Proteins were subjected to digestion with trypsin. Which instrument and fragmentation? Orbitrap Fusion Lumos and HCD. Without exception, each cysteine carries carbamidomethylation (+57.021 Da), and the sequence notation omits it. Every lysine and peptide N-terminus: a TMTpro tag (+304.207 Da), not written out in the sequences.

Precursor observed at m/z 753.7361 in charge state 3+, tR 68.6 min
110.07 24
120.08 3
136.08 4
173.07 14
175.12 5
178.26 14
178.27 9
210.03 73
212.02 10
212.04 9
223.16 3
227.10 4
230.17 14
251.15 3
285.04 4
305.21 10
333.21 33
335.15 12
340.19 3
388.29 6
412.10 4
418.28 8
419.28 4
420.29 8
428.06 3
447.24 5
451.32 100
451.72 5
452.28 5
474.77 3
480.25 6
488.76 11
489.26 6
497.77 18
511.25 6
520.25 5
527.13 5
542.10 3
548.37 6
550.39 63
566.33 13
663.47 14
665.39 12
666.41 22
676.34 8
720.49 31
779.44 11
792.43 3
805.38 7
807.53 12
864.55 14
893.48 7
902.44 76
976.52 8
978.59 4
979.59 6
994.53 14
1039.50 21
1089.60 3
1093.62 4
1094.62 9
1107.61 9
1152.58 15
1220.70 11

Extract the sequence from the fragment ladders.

The precursor m/z of 753.7361 at charge 3+ translates to a neutral mass of 2258.186 Da.

Starting from water plus a proton (19.018), the y series reads from the C-terminus:
y1 175.12: +156.10 = R
y2 335.15: +160.03 = C(+57.02)
y(n) 676.34: +341.19 = an unassigned stretch
y(n) 805.38: +129.04 = E
y(n) 902.44: +97.06 = P
y(n) 1039.50: +137.06 = H
y(n) 1152.58: +113.08 = L/I
Remainder from the last y ion to MH+: 1106.61 = an unassigned stretch

b series, N-terminal residue first, counted from a proton (1.007):
b1 452.28: +451.27 = F with the terminal +304.21
b2 566.33: +114.05 = N
b3 665.39: +99.06 = V
b4 779.44: +114.05 = N
b5 893.48: +114.04 = N
b6 994.53: +101.05 = T
b7 1107.61: +113.08 = L/I
b8 1220.70: +113.09 = L/I

These steps get as far as FNVNNTLLHPE{341.19}CR, leaving the gaps open. Read L as L or I.

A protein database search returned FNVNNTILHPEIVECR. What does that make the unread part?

IVE accounts for the 341.19 gap (calc. 341.195).
The peptide's calculated mass is 2258.180 Da.

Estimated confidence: 99%
Peak labels:
mz,ion
110.07,immonium H
120.08,immonium F
175.12,y1
305.21,intact tag
335.15,y2
340.19,internal PEI
451.72,y7^2+
452.28,b1
511.25,y8-H2O^2+
520.25,y8^2+
566.33,b2
665.39,b3
676.34,y5
779.44,b4
792.43,b11^2+
805.38,y6
893.48,b5
902.44,y7
976.52,b6-H2O
994.53,b6
1039.50,y8
1089.60,b7-H2O
1107.61,b7
1152.58,y9
1220.70,b8